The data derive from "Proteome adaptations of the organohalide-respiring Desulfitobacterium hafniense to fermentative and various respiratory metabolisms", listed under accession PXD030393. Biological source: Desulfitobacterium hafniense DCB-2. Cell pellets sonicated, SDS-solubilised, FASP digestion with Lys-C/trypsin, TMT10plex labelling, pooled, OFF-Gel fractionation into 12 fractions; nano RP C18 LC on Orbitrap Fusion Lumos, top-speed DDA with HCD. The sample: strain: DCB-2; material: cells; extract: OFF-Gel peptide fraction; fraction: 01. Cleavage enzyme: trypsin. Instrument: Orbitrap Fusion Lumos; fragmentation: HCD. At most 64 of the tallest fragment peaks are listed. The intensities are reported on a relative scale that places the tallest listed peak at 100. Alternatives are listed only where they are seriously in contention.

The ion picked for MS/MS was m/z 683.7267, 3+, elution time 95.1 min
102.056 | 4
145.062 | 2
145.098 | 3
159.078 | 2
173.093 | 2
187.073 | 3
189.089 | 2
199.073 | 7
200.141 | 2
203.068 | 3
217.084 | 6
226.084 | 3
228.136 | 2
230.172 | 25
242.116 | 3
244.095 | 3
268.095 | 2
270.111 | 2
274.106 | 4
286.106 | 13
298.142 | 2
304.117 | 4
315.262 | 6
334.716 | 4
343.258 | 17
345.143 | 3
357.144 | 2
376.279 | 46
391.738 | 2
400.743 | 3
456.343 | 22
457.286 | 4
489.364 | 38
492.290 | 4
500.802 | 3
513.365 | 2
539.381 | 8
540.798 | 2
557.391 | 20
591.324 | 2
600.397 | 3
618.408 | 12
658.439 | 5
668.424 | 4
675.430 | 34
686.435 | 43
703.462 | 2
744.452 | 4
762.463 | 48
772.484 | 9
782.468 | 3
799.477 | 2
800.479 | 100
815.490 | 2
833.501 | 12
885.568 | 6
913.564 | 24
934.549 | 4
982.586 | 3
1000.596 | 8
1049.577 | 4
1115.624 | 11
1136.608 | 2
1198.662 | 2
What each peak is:
y1 376.279
y2 489.364
y3 618.408
y4 675.430
y5 762.463
y6 833.501
y7 934.549
y8 1049.577
y9 1136.608
b1 343.258
b2 456.343
b3 557.391
b4 686.435
b5 800.479
b6 913.564
b7 1000.596
b8 1115.624
y3-18 600.397
y5-18 744.452
y6-18 815.490
b3-18 539.381
b4-18 668.424
b5-18 782.468
b7-18 982.586
b9-18 1198.662
a1 315.262
a4 658.439
a5 772.484
a6 885.568
int(SG) 145.062
int(TA-28) 145.098
int(AS) 159.078
int(TA) 173.093
int(GE) 187.073
int(DT-28) 189.089
int(DT-18) 199.073
int(NL-28) 200.141
int(SD) 203.068
int(DT) 217.084
int(EN-18) 226.084
int(NL) 228.136
int(EN) 244.095
int(SGE) 274.106
int(SDT-18) 286.106
int(SDT) 304.117
int(TEN) 345.143
E immonium 102.056
intact tag 230.172
Sequence: (tmt)-ILTENLSDTASGELK(tmt) [99%]
Monoisotopic mass: 2048.1407 Da
Error: +8.6 ppm
Intensity explained: 93%
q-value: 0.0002
Source protein: Methyl-accepting chemotaxis sensory transducer with Cache sensor (Dhaf_3311, B8G2H9)
Protein positions: 244-258
Protein's organism: Desulfitobacterium hafniense